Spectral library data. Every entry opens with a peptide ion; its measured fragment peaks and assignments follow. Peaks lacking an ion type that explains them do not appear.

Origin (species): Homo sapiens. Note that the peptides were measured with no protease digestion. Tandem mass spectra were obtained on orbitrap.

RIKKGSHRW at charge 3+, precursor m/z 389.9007
```
- 84.082:95 imm K-NH3
- 110.072:3 imm H
- 112.088:8 imm R-NH3
- 159.092:86 imm W
- 242.197:7 a2
- 249.635:9 y3 2+
- 253.168:3 b2-NH3
- 255.185:3 b4-NH3 2+
- 263.695:38 b4 2+
- 270.191:5 b2
- 292.207:5 b5 2+
- 293.146:4 y4 2+
- 321.663:8 y5 2+
- 361.200:6 y2
- 381.262:3 b3-NH3
- 385.706:6 y6 2+
- 398.289:33 b3
- 498.254:7 y3
- 508.371:8 b4-H2O
- 585.292:10 y4
- 642.318:100 y5
- 963.598:32 b8
```
Assignment confidence: 0.99

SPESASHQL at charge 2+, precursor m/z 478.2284
```
- 70.064:66 imm P
- 84.045:11 imm E-H2O
- 86.097:12 imm L/I
- 101.072:20 imm Q
- 102.056:24 imm E
- 110.072:12 imm H
- 157.098:100 a2
- 167.082:5 b2-H2O
- 185.092:75 b2
- 199.108:17 internal PE-CO
- 225.099:9 internal SH
- 227.103:26 internal PE
- 242.150:20 y2-H2O
- 243.134:17 y2-NH3
- 260.161:15 y2
- 266.124:8 internal HQ
- 296.125:14 b3-H2O
- 314.135:27 b3
- 353.156:5 internal SHQ
- 397.222:19 y3
- 401.167:4 b4
- 424.193:5 internal ASHQ
- 425.707:14 y8-H2O 2+
- 426.201:22 y8-NH3 2+
- 454.194:4 b5-H2O
- 467.221:5 y4-NH3
- 484.257:18 y4
- 538.262:4 y5-NH3
- 555.290:18 y5
- 609.262:11 internal PESASH
- 625.295:16 y6-NH3
- 642.322:76 y6
- 668.298:4 a7
- 678.283:6 b7-H2O
- 696.290:4 b7
- 753.354:20 y7-H2O
- 754.347:13 y7-NH3
- 771.366:57 y7
- 824.345:18 b8
- 955.444:20 prec
```
Assignment confidence: 0.99